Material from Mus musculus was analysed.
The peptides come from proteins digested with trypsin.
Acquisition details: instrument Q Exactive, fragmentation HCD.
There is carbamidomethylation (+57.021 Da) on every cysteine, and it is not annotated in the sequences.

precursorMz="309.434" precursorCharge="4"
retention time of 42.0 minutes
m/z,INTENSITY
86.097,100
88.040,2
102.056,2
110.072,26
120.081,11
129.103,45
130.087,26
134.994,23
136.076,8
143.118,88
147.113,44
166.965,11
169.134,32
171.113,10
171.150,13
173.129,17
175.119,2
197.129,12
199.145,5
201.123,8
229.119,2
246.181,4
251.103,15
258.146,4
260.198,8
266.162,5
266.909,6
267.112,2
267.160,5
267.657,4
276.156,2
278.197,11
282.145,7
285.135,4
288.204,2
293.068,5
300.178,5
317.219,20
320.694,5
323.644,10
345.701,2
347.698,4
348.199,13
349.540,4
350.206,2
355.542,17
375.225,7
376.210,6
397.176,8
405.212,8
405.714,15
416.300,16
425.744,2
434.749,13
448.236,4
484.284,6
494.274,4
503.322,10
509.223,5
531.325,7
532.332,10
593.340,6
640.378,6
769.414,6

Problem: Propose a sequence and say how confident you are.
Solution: GIPVVEHKVEK (0.99)

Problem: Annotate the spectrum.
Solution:
m/z 147.113: y1
m/z 276.156: y2
m/z 375.225: y3
m/z 503.322: y4
m/z 640.378: y5
m/z 320.694: y5++
m/z 434.749: y7++
m/z 484.284: y8++
m/z 355.542: y9+++
m/z 266.909: y9++++
m/z 171.113: b2
m/z 129.103: y1-H2O
m/z 130.087: y1-NH3
m/z 258.146: y2-H2O
m/z 376.210: y6-H2O++
m/z 425.744: y7-H2O++
m/z 143.118: a2
m/z 169.134: PV-CO internal
m/z 171.150: VV-CO internal
m/z 197.129: PV internal
m/z 199.145: VV internal
m/z 201.123: VE-CO internal
m/z 229.119: VE internal
m/z 266.162: HK internal
m/z 494.274: VEHK internal
m/z 86.097: Imm-L/I
m/z 102.056: Imm-E
m/z 110.072: Imm-H
m/z 267.160: y9++++ isotope